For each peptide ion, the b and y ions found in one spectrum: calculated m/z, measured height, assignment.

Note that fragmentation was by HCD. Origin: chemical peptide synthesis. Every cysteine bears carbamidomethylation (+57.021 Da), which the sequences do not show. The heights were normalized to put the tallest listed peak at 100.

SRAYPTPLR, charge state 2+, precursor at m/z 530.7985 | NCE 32
- 175.119, 99 <y1>
- 244.140, 21 <b2>
- 288.150, 3 <b5++>
- 288.203, 1 <y2>
- 292.182, 5 <y5++>
- 315.178, 8 <b3>
- 338.674, 7 <b6++>
- 373.713, 2 <y6++>
- 385.256, 15 <y3>
- 387.201, 4 <b7++>
- 443.743, 1 <b8++>
- 478.241, 21 <b4>
- 486.303, 6 <y4>
- 487.283, 6 <y8++>
- 575.294, 2 <b5>
- 583.356, 100 <y5>
- 676.341, 63 <b6>
- 746.420, 29 <y6>
- 817.457, 69 <y7>
- 886.478, 36 <b8>

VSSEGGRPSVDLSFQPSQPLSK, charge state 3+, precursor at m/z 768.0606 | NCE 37
- 147.113, 8 <y1>
- 187.108, 16 <b2>
- 234.145, 39 <y2>
- 347.229, 7 <y3>
- 378.716, 7 <y7++>
- 444.282, 100 <y4>
- 460.204, 1 <b5>
- 536.257, 2 <b11++>
- 572.340, 3 <y5>
- 659.372, 11 <y6>
- 673.326, 10 <b7>
- 756.425, 73 <y7>
- 770.379, 2 <b8>
- 857.411, 4 <b9>
- 884.484, 3 <y8>
- 950.500, 2 <y18++>
- 956.480, 3 <b10>
- 1031.552, 4 <y9>
- 1058.537, 3 <y20++>
- 1071.506, 31 <b11>
- 1102.053, 2 <y21++>
- 1118.584, 2 <y10>
- 1184.591, 4 <b12>
- 1271.623, 8 <b13>
- 1418.691, 3 <b14>
- 1546.750, 3 <b15>

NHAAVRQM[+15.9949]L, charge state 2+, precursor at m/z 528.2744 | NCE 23
- 252.109, 75 <b2>
- 323.146, 26 <b3>
- 394.183, 9 <b4>
- 462.727, 14 <b8++>
- 471.253, 31 <y8++>
- 493.252, 8 <b5>
- 662.365, 14 <y5>
- 733.403, 46 <y6>
- 804.440, 100 <y7>

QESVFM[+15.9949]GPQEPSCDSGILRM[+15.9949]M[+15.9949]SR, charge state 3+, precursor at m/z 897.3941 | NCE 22
- 175.119, 2 <y1>
- 258.108, 11 <b2>
- 345.140, 6 <b3>
- 444.209, 6 <b4>
- 541.776, 5 <y9++>
- 591.277, 2 <b5>
- 738.313, 4 <b6>
- 771.347, 30 <y13++>
- 795.334, 2 <b7>
- 835.868, 4 <y14++>
- 892.387, 100 <b8>
- 948.424, 16 <y16++>
- 976.935, 38 <y17++>
- 1050.453, 16 <y18++>
- 1123.987, 14 <y19++>
- 1149.488, 3 <b10>
- 1173.521, 4 <y20++>
- 1217.037, 7 <y21++>

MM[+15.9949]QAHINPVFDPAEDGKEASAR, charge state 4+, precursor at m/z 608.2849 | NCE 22
- 279.083, 7 <b2>
- 308.123, 2 <b5++>
- 359.696, 8 <y7++>
- 364.665, 4 <b6++>
- 377.519, 2 <y11+++>
- 404.225, 2 <y4>
- 417.209, 3 <y8++>
- 421.686, 40 <b7++>
- 464.885, 2 <y13+++>
- 470.212, 28 <b8++>
- 519.747, 26 <b9++>
- 530.258, 30 <y15+++>
- 533.268, 4 <y5>
- 565.775, 44 <y11++>
- 568.273, 6 <y16+++>
- 593.281, 9 <b10++>
- 605.967, 4 <y17+++>
- 615.238, 7 <b5>
- 623.289, 16 <y12++>
- 650.794, 10 <b11++>
- 651.654, 3 <y18+++>
- 675.333, 7 <y19+++>
- 696.823, 100 <y13++>
- 718.019, 23 <y20+++>
- 728.322, 4 <b6>
- 746.357, 7 <y14++>
- 767.031, 16 <y21+++>
- 794.884, 27 <y15++>
- 799.361, 3 <b14++>
- 842.365, 16 <b7>
- 851.905, 5 <y16++>